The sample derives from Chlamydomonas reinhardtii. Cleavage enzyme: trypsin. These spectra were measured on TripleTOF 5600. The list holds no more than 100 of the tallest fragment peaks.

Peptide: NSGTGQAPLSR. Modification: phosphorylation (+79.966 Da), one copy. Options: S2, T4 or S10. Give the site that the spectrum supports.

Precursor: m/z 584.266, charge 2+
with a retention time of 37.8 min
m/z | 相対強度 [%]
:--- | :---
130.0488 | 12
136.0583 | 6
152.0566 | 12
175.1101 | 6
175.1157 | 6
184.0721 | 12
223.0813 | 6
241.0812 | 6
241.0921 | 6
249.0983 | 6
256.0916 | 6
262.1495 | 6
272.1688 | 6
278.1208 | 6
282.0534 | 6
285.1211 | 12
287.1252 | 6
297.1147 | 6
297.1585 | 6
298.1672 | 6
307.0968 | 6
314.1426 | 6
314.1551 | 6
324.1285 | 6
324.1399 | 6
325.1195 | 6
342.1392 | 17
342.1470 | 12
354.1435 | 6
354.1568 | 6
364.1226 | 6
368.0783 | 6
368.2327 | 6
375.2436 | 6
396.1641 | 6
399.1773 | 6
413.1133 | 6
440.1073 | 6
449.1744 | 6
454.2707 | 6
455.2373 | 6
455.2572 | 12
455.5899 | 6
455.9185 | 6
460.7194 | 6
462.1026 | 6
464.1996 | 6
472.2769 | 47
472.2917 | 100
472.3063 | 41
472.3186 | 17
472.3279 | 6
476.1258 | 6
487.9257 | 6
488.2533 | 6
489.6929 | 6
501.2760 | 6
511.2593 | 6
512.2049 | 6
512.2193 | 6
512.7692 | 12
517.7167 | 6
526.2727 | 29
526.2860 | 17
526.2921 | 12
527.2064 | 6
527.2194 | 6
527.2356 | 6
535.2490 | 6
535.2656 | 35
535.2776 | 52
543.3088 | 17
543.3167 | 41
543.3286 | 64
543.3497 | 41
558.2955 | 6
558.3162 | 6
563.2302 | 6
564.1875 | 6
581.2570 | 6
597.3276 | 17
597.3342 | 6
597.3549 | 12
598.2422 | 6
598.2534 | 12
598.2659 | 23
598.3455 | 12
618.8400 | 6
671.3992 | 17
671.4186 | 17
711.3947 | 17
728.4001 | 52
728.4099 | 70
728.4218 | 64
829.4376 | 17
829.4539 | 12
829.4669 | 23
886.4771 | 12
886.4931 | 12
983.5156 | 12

The ions b2 at 282.0534, y8 at 829.4539 and y9 at 886.4771 fit S2 and not T4. ion(s): y4 at 472.2917, y5 at 543.3286 and y7 at 728.4001 | fits: S2 | does not fit: S10. The modification is located at S2, i.e. NS[Phospho]GTGQAPLSR.

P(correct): 99%
Peak identities: 175.12 is y1, 262.15 is y2, 472.29 is y4, 543.33 is y5, 272.17 is y5++, 728.40 is y7, 829.45 is y8, 886.48 is y9, 527.24 is y10++, 282.05 is b2, 454.27 is y4-H2O, 455.26 is y4-NH3, 526.29 is y5-NH3, 184.07 is b2-H3PO4, 241.09 is b3-H3PO4, 342.14 is b4-H3PO4, 527.22 is b6-H3PO4, 598.25 is b7-H3PO4, 535.28 is parent-H3PO4++, 297.16 is int QAP